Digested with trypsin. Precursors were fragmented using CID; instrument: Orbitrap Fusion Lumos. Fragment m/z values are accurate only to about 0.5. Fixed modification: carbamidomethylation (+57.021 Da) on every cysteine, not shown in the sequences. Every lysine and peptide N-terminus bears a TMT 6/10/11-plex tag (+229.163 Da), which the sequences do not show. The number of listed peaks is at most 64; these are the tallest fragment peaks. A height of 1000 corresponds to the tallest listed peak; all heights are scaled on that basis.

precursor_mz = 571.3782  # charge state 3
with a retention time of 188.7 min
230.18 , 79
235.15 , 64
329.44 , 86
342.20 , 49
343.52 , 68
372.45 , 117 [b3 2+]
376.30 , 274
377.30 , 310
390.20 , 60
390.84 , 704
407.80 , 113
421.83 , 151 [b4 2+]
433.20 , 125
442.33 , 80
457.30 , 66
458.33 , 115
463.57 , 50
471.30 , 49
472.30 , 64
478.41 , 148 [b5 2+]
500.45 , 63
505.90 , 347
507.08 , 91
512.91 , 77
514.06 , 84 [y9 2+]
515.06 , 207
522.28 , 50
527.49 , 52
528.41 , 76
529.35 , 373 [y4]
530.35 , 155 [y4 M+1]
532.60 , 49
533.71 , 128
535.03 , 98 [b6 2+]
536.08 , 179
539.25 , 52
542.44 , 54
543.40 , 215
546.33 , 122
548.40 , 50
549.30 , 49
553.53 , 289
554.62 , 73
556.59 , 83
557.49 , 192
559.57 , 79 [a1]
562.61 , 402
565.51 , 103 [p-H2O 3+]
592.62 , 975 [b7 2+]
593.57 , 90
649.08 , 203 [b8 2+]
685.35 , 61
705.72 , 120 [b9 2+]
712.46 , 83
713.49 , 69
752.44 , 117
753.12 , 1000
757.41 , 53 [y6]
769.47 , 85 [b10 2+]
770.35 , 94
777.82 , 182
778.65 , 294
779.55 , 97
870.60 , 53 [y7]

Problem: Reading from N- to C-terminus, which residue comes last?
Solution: Residue: arginine (R).

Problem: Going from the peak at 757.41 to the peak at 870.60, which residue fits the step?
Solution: The peaks are 113.19 apart, matching leucine or isoleucine (L/I) with residue mass 113.08.

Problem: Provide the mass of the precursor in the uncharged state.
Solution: It comes to 1711.113 Da, via (m/z − 1.00728) × 3.

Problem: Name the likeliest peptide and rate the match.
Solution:
1. KVGVLLDILQR [99%]

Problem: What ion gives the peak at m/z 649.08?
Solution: Peak m/z 649.08 -> b8 2+: the first 8 residues (KVGVLLDI), charge 2+.